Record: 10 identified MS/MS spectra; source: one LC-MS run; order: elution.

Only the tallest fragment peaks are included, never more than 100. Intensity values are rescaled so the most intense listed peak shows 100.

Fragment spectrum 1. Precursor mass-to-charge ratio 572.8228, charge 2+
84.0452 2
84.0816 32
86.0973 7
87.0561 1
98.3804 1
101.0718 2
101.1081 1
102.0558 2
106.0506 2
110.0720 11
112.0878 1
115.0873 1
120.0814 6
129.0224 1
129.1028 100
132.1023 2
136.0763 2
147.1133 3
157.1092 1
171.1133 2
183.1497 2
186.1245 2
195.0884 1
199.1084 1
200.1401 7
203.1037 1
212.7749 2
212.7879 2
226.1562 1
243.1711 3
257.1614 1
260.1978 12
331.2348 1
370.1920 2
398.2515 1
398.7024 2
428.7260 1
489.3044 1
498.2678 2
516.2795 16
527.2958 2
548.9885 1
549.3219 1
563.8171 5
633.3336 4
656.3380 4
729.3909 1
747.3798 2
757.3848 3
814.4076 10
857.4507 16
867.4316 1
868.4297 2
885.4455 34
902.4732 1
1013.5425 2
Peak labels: 132.10 = y1+ +I, 260.20 = y2+ +K, 331.23 = y3+ +A, 489.30 = y5+ +TG, 398.25 = b3+ +RLQ, 527.30 = b4+ +E, 656.34 = b5+ +E, 757.38 = b6+ +T, 814.41 = b7+ +G, 885.45 = b8+ +A, 1013.54 = b9+ +K, 243.17 = y2-NH3+, 370.19 = b6-H2O++, 398.70 = b7-H2O++, 867.43 = b8-H2O+, 498.27 = b9-H2O++, 729.39 = a6+, 857.45 = a8+, 563.82 = precursor-H2O++, 257.16 = internal GAK, 84.05 = imm(E-H2O), 84.08 = imm(K-NH3), 86.10 = imm(L/I), 101.07 = imm(Q), 101.11 = imm(K), 102.06 = imm(E), 112.09 = imm(R-NH3)
Peptide call: RLQEETGAKI, probability 99%
Molecular formula: C48H85N15O17
Calculated monoisotopic mass: 1143.6248 Da
Error: +5.5 ppm

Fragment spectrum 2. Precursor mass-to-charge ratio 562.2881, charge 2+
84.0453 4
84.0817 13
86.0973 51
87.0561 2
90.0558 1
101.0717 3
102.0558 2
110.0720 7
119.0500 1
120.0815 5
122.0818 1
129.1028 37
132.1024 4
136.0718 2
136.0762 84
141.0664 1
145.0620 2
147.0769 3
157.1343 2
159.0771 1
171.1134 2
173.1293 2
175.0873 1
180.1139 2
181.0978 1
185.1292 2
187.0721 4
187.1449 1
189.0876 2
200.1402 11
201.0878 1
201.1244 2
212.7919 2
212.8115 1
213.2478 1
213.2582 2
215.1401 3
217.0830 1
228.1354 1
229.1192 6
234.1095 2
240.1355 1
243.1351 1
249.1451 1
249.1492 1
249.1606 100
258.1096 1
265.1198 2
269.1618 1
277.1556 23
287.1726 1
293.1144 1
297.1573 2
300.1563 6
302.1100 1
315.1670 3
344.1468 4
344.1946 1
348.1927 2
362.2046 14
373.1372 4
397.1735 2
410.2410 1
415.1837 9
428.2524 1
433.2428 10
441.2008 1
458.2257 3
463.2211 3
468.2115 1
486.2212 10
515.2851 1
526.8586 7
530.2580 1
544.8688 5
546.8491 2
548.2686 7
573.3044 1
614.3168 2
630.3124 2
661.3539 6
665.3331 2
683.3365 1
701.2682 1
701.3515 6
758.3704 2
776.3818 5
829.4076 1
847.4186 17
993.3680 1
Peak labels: 90.06 = y1+ +A, 147.08 = y2+ +G, 234.11 = y3+ +S, 362.20 = y4+ +K, 433.24 = y5+ +A, 548.27 = y6+ +D, 661.35 = y7+ +L, 776.38 = y8+ +D, 847.42 = y9+ +A, 277.16 = b2+ +YI, 348.19 = b3+ +A, 463.22 = b4+ +D, 344.19 = y4-H2O+, 530.26 = y6-H2O+, 758.37 = y8-H2O+, 829.41 = y9-H2O+, 249.16 = a2+, 145.06 = internal SG, 157.13 = internal IA-CO, 159.08 = internal AD-CO, 185.13 = internal IA, 187.07 = internal AD, 200.14 = internal AK, 201.12 = internal DL-CO, 229.12 = internal DL, 269.16 = internal AKS-H2O, 287.17 = internal AKS, 300.16 = internal IAD, 315.17 = internal DAK, 344.15 = internal DLD, 415.18 = internal ADLD, 428.25 = internal LDAK, 84.08 = imm(K-NH3), 86.10 = imm(L/I), 136.08 = imm(Y)
Peptide call: YIADLDAKSGA, probability 99%
Molecular formula: C49H78N12O18
Calculated monoisotopic mass: 1122.5557 Da
Error: +5.3 ppm

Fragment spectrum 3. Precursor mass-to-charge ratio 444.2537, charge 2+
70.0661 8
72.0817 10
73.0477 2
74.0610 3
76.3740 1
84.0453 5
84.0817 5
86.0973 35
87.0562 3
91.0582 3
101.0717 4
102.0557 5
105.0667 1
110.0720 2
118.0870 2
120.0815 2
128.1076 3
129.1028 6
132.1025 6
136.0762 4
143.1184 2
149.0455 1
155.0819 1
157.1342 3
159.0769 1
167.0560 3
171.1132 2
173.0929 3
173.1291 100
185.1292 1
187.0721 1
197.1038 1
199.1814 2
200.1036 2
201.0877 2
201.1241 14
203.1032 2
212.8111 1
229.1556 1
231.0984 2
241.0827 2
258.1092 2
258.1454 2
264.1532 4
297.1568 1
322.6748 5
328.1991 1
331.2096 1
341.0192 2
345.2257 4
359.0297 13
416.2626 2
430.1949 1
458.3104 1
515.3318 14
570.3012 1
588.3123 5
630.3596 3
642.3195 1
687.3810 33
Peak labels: 118.09 = y1+ +V, 345.23 = y3+ +AR, 458.31 = y4+ +I, 515.33 = y5+ +G, 630.36 = y6+ +D, 687.38 = y7+ +G, 201.12 = b2+ +SI, 258.15 = b3+ +G, 430.19 = b5+ +DG, 328.20 = y3-NH3+, 173.13 = a2+, 143.12 = internal IG-CO, 157.13 = internal IA-CO, 171.11 = internal IG, 185.13 = internal IA, 72.08 = imm(V), 86.10 = imm(L/I)
Peptide call: SIGDGIARV, probability 99%
Molecular formula: C37H66N12O13
Calculated monoisotopic mass: 886.4872 Da
Error: +6.3 ppm

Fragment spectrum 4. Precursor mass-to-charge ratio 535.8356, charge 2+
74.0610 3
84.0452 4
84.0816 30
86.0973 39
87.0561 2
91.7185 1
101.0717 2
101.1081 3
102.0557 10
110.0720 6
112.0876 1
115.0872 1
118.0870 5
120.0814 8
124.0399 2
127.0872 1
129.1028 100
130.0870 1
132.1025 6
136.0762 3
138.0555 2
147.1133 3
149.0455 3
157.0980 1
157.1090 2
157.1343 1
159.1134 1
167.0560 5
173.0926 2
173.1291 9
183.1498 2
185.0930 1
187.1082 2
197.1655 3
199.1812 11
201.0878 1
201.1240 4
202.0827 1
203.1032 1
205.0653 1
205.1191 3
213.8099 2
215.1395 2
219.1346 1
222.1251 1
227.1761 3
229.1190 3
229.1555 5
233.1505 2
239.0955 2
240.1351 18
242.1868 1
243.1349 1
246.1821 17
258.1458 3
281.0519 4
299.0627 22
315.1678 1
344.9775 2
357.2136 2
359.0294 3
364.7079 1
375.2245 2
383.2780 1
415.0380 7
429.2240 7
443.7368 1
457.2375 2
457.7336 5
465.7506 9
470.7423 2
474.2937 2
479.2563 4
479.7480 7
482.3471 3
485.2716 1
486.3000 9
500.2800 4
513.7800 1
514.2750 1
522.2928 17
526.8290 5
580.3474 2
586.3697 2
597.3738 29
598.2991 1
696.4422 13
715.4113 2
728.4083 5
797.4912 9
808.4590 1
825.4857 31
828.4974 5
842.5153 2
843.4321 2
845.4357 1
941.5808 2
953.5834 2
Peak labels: 118.09 = y1+ +V, 246.18 = y2+ +K, 375.22 = y3+ +E, 474.29 = y4+ +V, 383.28 = b3+ +RIL, 482.35 = b4+ +V, 597.37 = b5+ +D, 696.44 = b6+ +V, 825.49 = b7+ +E, 953.58 = b8+ +K, 229.16 = y2-NH3+, 357.21 = y3-H2O+, 580.35 = b5-NH3+, 808.46 = b7-NH3+, 797.49 = a7+, 526.83 = precursor-H2O++, 84.05 = imm(E-H2O), 84.08 = imm(K-NH3), 86.10 = imm(L/I), 101.11 = imm(K), 102.06 = imm(E), 112.09 = imm(R-NH3)
Peptide call: RILVDVEKV, probability 99%
Molecular formula: C48H87N13O14
Calculated monoisotopic mass: 1069.6495 Da
Error: +6.6 ppm

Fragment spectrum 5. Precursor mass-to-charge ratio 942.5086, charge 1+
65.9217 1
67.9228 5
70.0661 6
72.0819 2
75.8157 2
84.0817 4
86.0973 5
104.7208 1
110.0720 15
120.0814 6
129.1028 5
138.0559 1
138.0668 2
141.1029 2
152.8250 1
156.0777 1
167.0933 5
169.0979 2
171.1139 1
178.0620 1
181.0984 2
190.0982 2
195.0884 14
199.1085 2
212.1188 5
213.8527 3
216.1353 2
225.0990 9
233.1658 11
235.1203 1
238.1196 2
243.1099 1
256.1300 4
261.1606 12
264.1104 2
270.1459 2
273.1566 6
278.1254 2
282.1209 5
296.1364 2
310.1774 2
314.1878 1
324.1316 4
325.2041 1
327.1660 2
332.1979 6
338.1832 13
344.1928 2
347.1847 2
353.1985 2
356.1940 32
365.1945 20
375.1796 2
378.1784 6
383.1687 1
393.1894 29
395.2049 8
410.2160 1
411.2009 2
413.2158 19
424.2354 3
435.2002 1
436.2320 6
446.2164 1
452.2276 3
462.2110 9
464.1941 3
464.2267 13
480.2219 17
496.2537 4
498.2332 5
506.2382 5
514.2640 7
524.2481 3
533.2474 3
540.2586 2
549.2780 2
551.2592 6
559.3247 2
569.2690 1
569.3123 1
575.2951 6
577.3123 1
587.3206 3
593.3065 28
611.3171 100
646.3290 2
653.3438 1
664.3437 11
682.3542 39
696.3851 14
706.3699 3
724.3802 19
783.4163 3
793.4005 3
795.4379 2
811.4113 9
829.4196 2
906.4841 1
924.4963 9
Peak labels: 356.19 = y3+ +HSL, 413.22 = y4+ +G, 514.26 = y5+ +T, 611.32 = y6+ +P, 682.35 = y7+ +A, 795.44 = y8+ +I, 261.16 = b2+ +FI, 332.20 = b3+ +A, 587.32 = b6+ +PTG, 724.38 = b7+ +H, 811.41 = b8+ +S, 338.18 = y3-H2O+, 395.20 = y4-H2O+, 496.25 = y5-H2O+, 593.31 = y6-H2O+, 664.34 = y7-H2O+, 569.31 = b6-H2O+, 706.37 = b7-H2O+, 793.40 = b8-H2O+, 233.17 = a2+, 559.32 = a6+, 696.39 = a7+, 783.42 = a8+, 924.50 = precursor-H2O+, 141.10 = internal AP-CO, 167.09 = internal GH-CO, 169.10 = internal AP, 171.11 = internal PT-CO, 181.10 = internal PT-H2O, 195.09 = internal GH, 199.11 = internal PT, 225.10 = internal HS, 238.12 = internal PTG-H2O, 256.13 = internal PTG, 264.11 = internal GHS-H2O, 270.15 = internal APT, 278.13 = internal TGH-H2O, 282.12 = internal GHS, 296.14 = internal TGH, 327.17 = internal APTG, 383.17 = internal TGHS, 393.19 = internal PTGH, 480.22 = internal PTGHS, 70.07 = imm(P), 86.10 = imm(L/I), 110.07 = imm(H), 120.08 = imm(F)
Peptide call: FIAPTGHSL, probability 99%
Molecular formula: C44H67N11O12
Calculated monoisotopic mass: 941.4971 Da
Error: +4.5 ppm

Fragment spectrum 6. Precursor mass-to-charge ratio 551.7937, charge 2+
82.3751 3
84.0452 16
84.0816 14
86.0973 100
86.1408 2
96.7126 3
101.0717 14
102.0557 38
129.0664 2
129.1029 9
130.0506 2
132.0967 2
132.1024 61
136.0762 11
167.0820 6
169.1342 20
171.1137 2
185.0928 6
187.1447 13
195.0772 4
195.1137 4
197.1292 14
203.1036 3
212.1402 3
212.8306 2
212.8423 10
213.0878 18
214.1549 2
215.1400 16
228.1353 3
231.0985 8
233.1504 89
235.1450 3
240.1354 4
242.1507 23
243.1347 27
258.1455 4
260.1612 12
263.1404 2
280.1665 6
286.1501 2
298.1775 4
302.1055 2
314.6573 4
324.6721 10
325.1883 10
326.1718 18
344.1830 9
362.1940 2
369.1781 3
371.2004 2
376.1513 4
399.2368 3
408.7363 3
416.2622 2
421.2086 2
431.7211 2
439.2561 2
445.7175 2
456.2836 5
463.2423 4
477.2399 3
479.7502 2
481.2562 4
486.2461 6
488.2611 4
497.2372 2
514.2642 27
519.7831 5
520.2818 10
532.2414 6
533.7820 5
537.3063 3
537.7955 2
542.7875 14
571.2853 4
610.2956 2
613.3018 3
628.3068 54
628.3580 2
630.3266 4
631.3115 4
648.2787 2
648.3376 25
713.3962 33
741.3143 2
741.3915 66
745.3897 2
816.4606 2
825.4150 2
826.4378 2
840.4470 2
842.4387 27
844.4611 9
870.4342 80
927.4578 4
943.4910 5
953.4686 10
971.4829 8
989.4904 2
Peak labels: 132.10 = y1+ +L, 233.15 = y2+ +T, 362.19 = y3+ +E, 286.15 = b2+ +RE, 399.24 = b3+ +I, 514.26 = b4+ +D, 571.29 = b5+ +G, 628.31 = b6+ +G, 314.66 = b6++, 741.39 = b7+ +L, 371.20 = b7++, 870.43 = b8+ +E, 971.48 = b9+ +T, 486.25 = b9++, 215.14 = y2-H2O+, 344.18 = y3-H2O+, 497.24 = b4-NH3+, 610.30 = b6-H2O+, 953.47 = b9-H2O+, 477.24 = b9-H2O++, 713.40 = a7+, 842.44 = a8+, 943.49 = a9+, 542.79 = precursor-H2O++, 171.11 = internal GL, 203.10 = internal ET-CO, 213.09 = internal ET-H2O, 228.14 = internal GGL, 231.10 = internal ET, 243.13 = internal EI, 84.05 = imm(E-H2O), 86.10 = imm(L/I), 102.06 = imm(E)
Peptide call: REIDGGLETL, probability 99%
Molecular formula: C46H79N13O18
Calculated monoisotopic mass: 1101.5666 Da
Error: +5.7 ppm
Probably co-isolated: KEYVQPVQL (2+), giving 258.15 = b2+, 260.16 = y2+, 421.21 = b3+, 456.28 = y4+, 520.28 = b4+, 648.34 = b5+, 745.39 = b6+, 844.46 = b7+

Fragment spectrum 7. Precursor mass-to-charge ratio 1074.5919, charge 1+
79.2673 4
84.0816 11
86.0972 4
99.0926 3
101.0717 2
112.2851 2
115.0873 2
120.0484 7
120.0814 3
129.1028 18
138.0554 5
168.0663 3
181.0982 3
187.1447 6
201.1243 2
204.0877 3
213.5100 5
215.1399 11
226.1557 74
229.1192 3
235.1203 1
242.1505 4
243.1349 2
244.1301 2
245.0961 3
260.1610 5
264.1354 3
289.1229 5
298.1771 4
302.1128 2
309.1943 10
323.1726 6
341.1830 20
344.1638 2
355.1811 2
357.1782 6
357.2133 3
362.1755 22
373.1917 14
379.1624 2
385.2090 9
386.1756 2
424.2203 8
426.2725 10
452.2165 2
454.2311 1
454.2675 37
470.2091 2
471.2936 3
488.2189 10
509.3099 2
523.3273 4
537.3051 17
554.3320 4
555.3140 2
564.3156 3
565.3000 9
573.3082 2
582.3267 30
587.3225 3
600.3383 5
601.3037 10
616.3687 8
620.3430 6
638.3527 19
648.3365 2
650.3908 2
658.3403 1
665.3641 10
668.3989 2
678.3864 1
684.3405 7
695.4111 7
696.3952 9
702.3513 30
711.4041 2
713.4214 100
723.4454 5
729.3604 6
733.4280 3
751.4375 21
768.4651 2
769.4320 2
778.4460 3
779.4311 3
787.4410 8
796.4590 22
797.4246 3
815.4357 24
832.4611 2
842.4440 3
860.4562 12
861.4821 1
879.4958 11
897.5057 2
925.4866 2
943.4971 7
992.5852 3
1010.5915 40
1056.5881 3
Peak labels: 260.16 = y2+ +QL, 616.37 = y5+ +KDI, 713.42 = y6+ +P, 860.46 = y7+ +M[Oxidation], 215.14 = b2+ +TI, 362.18 = b3+ +M[Oxidation], 587.32 = b5+ +PK, 702.35 = b6+ +D, 815.44 = b7+ +I, 943.50 = b8+ +Q, 242.15 = y2-H2O+, 695.41 = y6-H2O+, 696.40 = y6-NH3+, 796.46 = y7-CH4SO+, 842.44 = y7-H2O+, 298.18 = b3-CH4SO+, 523.33 = b5-CH4SO+, 638.35 = b6-CH4SO+, 684.34 = b6-H2O+, 751.44 = b7-CH4SO+, 797.42 = b7-H2O+, 879.50 = b8-CH4SO+, 925.49 = b8-H2O+, 187.14 = a2+, 787.44 = a7+, 1010.59 = precursor-CH4SO+, 1056.59 = precursor-H2O+, 341.18 = internal PKD, 357.18 = internal DIQ, 357.21 = internal KDI, 373.19 = internal M[Oxidation]PK, 454.27 = internal PKDI, 488.22 = internal M[Oxidation]PKD, 582.33 = internal PKDIQ, 84.08 = imm(K-NH3), 86.10 = imm(L/I), 101.07 = imm(Q)
Peptide call: TIM[Oxidation]PKDIQL, probability 99%
Molecular formula: C47H83N11O15S
Calculated monoisotopic mass: 1073.5791 Da
Error: +5.2 ppm

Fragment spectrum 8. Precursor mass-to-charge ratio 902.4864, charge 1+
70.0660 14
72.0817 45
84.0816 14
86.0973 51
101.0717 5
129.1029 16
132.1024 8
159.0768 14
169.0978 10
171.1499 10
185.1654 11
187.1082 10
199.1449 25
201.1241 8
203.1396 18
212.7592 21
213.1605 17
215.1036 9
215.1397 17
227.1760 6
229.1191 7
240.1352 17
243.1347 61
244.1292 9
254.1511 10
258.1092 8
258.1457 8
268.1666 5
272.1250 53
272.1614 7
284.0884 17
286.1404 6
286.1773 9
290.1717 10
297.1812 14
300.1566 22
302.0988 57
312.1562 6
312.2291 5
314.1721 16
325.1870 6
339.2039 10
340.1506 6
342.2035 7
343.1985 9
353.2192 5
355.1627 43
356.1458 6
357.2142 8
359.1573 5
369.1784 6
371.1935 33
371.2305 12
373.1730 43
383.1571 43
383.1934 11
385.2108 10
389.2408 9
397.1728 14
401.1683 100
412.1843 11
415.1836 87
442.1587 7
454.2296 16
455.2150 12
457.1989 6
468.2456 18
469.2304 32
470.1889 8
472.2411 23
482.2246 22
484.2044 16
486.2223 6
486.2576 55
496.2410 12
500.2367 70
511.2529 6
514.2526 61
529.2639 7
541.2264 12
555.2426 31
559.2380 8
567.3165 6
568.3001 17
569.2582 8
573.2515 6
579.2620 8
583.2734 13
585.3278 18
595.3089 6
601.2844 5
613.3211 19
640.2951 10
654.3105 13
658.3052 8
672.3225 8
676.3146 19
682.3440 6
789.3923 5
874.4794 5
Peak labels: 132.10 = y1+ +L, 203.14 = y2+ +A, 290.17 = y3+ +S, 389.24 = y4+ +V, 243.13 = b2+ +IE, 300.16 = b3+ +G, 415.18 = b4+ +D, 514.25 = b5+ +V, 613.32 = b6+ +V, 371.23 = y4-H2O+, 585.33 = y6-H2O+, 397.17 = b4-H2O+, 496.24 = b5-H2O+, 595.31 = b6-H2O+, 682.34 = b7-H2O+, 215.14 = a2+, 272.16 = a3+, 486.26 = a5+, 240.14 = internal VSA-H2O, 258.15 = internal VSA, 268.17 = internal VVS-H2O, 272.13 = internal GDV, 284.09 = internal EGD-H2O, 286.18 = internal VVS, 302.10 = internal EGD, 314.17 = internal DVV, 357.21 = internal VVSA, 371.19 = internal GDVV, 401.17 = internal EGDV, 72.08 = imm(V), 86.10 = imm(L/I)
Peptide call: IEGDVVSAL, probability 95%
Molecular formula: C39H67N9O15
Calculated monoisotopic mass: 901.4757 Da
Error: +3.8 ppm

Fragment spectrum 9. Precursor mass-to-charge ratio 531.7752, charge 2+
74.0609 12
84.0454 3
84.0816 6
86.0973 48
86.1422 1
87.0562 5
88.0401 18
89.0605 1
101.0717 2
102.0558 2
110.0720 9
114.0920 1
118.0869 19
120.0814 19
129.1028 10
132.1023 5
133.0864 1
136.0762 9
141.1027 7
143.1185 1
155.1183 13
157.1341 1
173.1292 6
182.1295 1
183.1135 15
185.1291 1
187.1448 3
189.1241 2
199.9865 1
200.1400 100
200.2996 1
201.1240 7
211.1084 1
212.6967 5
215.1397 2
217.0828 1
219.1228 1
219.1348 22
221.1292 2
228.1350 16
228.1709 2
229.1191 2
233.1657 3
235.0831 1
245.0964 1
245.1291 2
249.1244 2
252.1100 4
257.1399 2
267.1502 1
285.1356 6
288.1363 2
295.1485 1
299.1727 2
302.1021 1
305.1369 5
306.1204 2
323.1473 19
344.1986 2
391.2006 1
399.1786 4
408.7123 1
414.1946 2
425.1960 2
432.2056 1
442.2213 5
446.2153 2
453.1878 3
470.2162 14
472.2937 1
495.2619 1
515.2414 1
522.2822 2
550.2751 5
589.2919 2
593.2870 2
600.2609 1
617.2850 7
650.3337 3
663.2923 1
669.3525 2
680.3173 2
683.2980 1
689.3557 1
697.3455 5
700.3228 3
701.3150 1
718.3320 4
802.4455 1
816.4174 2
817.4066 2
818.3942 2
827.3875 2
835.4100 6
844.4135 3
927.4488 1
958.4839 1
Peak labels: 118.09 = y1+ +V, 219.13 = y2+ +T, 650.33 = y5+ +HFF, 835.41 = y7+ +AN, 228.14 = b2+ +NI, 299.17 = b3+ +A, 550.28 = b5+ +NH, 697.35 = b6+ +F, 844.41 = b7+ +F, 201.12 = y2-H2O+, 495.26 = y4-H2O+, 817.41 = y7-H2O+, 818.39 = y7-NH3+, 211.11 = b2-NH3+, 680.32 = b6-NH3+, 827.39 = b7-NH3+, 414.19 = b7-NH3++, 927.45 = b8-H2O+, 87.06 = a1+, 200.14 = a2+, 522.28 = a5+, 669.35 = a6+, 816.42 = a7+, 157.13 = internal IA-CO, 185.13 = internal IA, 221.13 = internal FT-CO, 249.12 = internal FT, 252.11 = internal NH, 257.14 = internal HF-CO, 285.14 = internal HF, 323.15 = internal ANH, 399.18 = internal NHF, 432.21 = internal HFF, 470.22 = internal ANHF, 74.06 = imm(T), 86.10 = imm(L/I), 110.07 = imm(H), 120.08 = imm(F)
Peptide call: NIANHFFTV, probability 99%
Molecular formula: C50H71N13O13
Calculated monoisotopic mass: 1061.5294 Da
Error: +6.0 ppm

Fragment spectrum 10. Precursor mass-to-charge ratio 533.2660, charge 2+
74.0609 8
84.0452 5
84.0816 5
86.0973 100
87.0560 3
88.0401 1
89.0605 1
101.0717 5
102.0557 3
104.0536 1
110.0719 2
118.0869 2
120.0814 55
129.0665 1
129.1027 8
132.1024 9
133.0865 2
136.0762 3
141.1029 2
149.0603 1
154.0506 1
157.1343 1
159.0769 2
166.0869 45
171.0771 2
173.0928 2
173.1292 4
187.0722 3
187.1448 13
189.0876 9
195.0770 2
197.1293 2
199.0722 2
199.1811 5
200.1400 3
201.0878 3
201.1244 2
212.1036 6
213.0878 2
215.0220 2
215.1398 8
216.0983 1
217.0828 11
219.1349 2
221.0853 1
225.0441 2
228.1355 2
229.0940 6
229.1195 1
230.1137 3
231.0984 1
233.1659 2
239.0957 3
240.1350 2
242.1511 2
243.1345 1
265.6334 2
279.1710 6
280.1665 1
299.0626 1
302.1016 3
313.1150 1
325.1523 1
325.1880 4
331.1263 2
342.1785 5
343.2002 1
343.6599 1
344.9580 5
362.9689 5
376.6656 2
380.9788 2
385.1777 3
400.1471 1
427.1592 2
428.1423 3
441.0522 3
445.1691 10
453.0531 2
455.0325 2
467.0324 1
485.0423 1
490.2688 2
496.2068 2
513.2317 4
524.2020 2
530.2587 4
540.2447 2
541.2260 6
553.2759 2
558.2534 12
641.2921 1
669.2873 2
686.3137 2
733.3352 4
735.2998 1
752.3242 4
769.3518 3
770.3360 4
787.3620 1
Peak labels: 166.09 = y1+ +F, 279.17 = y2+ +I, 217.08 = b2+ +SE, 331.13 = b3+ +N, 445.17 = b4+ +N, 558.25 = b5+ +I, 686.31 = b6+ +Q, 787.36 = b7+ +T, 490.27 = y4-H2O+, 199.07 = b2-H2O+, 313.12 = b3-H2O+, 427.16 = b4-H2O+, 428.14 = b4-NH3+, 540.24 = b5-H2O+, 541.23 = b5-NH3+, 669.29 = b6-NH3+, 769.35 = b7-H2O+, 770.34 = b7-NH3+, 189.09 = a2+, 530.26 = a5+, 187.14 = internal TI-CO, 197.13 = internal TI-H2O, 200.14 = internal NI-CO, 212.10 = internal QT-H2O, 215.14 = internal TI, 228.14 = internal NI, 229.09 = internal NN, 230.11 = internal QT, 242.15 = internal IQ, 325.19 = internal IQT-H2O, 342.18 = internal NNI, 343.20 = internal IQT, 74.06 = imm(T), 84.05 = imm(E-H2O), 86.10 = imm(L/I), 87.06 = imm(N), 101.07 = imm(Q), 102.06 = imm(E), 120.08 = imm(F)
Peptide call: SENNIQTIF, probability 99%
Molecular formula: C46H72N12O17
Calculated monoisotopic mass: 1064.5138 Da
Error: +3.4 ppm

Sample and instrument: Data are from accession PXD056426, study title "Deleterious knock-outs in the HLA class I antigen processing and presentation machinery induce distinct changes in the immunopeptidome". The sample was sourced from Homo sapiens. Experimental condition: strain: HAP1; material: cultured cells; extract: HLA class I immunopeptides (W6/32 immunoprecipitation). The experiment did not involve protease digestion of the sample. Which instrument and fragmentation? Q Exactive HF and HCD.